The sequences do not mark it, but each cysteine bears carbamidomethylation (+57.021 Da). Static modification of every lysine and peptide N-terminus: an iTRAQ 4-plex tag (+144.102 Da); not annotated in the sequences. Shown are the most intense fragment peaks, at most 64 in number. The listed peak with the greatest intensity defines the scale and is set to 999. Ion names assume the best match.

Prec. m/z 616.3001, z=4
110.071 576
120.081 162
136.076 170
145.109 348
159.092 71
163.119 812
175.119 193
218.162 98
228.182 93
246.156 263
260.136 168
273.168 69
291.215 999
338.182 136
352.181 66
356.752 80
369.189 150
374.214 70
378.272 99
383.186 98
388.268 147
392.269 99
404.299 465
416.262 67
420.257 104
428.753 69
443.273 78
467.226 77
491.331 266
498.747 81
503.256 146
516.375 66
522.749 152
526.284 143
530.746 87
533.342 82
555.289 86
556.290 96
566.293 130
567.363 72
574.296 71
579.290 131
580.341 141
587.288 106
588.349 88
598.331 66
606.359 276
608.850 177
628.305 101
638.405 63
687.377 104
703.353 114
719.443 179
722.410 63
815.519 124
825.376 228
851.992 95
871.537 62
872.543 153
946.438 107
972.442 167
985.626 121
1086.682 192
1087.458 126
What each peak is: 175.119: y1, 338.182: y2, 467.226: y3, 566.293: y4, 703.353: y5, 352.181: y5^2, 946.438: y8, 522.749: b7^2, 579.290: b8^2, 110.071: imm H, 136.076: imm Y, 145.109: cleaved tag
Peptide candidates:
1. MRPEQEELVM(ox)LGADHVEYR, weak, 45%
2. M(ox)RPEQEELVMLGADHVEYR, weak, 45%
From protein: Protein-tyrosine sulfotransferase 2 (Tpst2, O88856)
Protein's organism: Mus musculus

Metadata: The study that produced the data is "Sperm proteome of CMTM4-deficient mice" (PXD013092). The specimen is from Mus musculus. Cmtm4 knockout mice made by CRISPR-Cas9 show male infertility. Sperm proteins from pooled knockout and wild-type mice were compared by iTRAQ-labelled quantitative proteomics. Sample conditions: material: sperm; itraq mix: Cmtm4 knockout and wild type. Digested with trypsin. The peptides were measured on Q Exactive.